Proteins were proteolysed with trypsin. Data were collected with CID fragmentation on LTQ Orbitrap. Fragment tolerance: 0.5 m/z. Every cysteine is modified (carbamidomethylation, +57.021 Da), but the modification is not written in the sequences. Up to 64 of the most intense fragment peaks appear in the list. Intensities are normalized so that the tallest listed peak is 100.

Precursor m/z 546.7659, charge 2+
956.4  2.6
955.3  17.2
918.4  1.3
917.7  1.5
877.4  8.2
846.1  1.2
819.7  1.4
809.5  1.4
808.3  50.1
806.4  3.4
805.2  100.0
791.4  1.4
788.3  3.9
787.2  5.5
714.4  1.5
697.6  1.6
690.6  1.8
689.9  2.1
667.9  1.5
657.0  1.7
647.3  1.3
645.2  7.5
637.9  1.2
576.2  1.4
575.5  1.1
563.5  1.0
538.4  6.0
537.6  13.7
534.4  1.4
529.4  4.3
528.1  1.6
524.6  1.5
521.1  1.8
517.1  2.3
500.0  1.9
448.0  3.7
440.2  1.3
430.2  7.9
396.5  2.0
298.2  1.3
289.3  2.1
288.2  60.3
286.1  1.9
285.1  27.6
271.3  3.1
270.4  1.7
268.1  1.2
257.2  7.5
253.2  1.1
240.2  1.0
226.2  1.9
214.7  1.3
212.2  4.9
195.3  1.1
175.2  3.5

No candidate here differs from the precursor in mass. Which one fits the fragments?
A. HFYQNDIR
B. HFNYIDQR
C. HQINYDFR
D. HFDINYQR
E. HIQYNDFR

Candidate A. Matched ions (b and y): 12 for A, 5 for B, 4 for C, 6 for D and 5 for E.

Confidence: 99%
Peak labels:
m/z 175.2: y(1)
m/z 257.2: a(2)
m/z 285.1: b(2)
m/z 288.2: y(2)
m/z 430.2: b(3)-H2O
m/z 448.0: b(3)
m/z 517.1: y(4)
m/z 537.6: p-H2O 2+
m/z 645.2: y(5)
m/z 787.2: b(6)-H2O
m/z 805.2: b(6)
m/z 806.4: b(6) iso1
m/z 808.3: y(6)
m/z 809.5: y(6) iso1
m/z 955.3: y(7)
m/z 956.4: y(7) iso1